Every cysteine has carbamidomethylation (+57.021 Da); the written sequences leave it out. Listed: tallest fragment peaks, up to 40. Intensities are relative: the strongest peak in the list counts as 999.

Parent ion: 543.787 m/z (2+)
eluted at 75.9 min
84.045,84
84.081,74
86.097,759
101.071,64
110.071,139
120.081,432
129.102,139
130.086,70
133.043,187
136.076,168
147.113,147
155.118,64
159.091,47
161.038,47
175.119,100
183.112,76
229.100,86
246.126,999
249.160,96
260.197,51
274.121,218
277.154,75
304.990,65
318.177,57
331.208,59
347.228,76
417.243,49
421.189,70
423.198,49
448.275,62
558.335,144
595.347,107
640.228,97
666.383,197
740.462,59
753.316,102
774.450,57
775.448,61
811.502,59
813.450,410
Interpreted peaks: 147.11 -> y1, 260.20 -> y2, 347.23 -> y3, 448.28 -> y4, 595.35 -> y5, 666.38 -> y6, 813.45 -> y7, 274.12 -> b2, 421.19 -> b3, 129.10 -> y1-18, 130.09 -> y1-17, 133.04 -> a1, 246.13 -> a2, 84.08 -> immonium K-17, 86.10 -> immonium L/I, 120.08 -> immonium F
Sequence: CLFAFTSIK
Confidence: 99%
PTMs: only the fixed ones | Molecular formula: C51H79N11O13S | Calculated monoisotopic mass: 1085.5580 Da | Bond coverage: 7 of 8 | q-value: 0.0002 | Observed mass: 1085.559 Da | Order not fixed by the main ion series: C1-L2

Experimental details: Proteins were digested with trypsin. Instrument and fragmentation method: Q Exactive HF-X, HCD.